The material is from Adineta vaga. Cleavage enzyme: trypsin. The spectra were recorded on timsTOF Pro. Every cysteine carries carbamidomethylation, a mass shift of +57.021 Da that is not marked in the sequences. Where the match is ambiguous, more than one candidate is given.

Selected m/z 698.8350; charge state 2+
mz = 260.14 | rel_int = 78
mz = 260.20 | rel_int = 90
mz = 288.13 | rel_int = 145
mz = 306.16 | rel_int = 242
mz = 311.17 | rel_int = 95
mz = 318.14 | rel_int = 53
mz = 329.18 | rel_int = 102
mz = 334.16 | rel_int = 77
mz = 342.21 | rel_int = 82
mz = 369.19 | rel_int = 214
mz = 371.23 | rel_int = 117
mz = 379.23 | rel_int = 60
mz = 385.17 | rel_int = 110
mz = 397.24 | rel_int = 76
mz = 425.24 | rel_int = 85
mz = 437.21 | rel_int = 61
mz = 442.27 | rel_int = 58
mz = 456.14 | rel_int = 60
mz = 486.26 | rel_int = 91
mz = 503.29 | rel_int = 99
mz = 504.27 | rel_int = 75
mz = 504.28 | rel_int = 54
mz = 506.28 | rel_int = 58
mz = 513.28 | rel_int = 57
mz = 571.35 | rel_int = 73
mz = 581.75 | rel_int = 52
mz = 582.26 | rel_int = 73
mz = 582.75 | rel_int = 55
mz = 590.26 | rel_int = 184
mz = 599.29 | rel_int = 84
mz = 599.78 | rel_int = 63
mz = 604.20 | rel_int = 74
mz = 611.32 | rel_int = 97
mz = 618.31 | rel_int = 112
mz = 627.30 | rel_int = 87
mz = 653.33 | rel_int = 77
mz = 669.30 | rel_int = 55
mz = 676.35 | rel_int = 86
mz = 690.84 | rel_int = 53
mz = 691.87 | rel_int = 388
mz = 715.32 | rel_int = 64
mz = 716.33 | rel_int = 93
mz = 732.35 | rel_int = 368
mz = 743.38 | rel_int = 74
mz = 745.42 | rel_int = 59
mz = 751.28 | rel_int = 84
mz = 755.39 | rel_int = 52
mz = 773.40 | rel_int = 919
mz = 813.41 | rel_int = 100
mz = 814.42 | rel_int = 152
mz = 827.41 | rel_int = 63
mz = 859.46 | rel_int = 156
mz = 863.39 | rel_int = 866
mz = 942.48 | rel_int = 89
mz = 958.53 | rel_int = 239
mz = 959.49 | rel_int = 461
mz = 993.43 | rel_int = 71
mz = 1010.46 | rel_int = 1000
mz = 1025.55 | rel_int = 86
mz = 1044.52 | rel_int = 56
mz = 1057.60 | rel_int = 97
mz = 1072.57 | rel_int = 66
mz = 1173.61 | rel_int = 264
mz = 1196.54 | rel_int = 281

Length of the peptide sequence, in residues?
A total of 11 residues.

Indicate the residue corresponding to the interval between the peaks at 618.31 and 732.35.
The interval measures 114.04 and matches asparagine (N), residue mass 114.04.

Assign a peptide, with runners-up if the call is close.
VTWFMNDNELK
P(correct): 99%

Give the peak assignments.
{"y2": 260.20, "b3-H2O": 369.19, "y3-H2O": 371.23, "y4-NH3": 486.26, "y4": 503.29, "y9-NH3^2": 590.26, "y5": 618.31, "y6-NH3": 715.32, "y6": 732.35, "y7": 863.39, "y8-NH3": 993.43, "y8": 1010.46, "y9": 1196.54}

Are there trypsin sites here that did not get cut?
No.

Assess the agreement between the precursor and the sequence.
Theory gives m/z 698.8319; the error is then +4.4 ppm.

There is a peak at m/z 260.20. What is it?
The m/z 260.20 peak is y2, meaning the last 2 residues (LK), charge 1+.

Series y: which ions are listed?
y2, y4, y5, y6, y7, y8 and y9.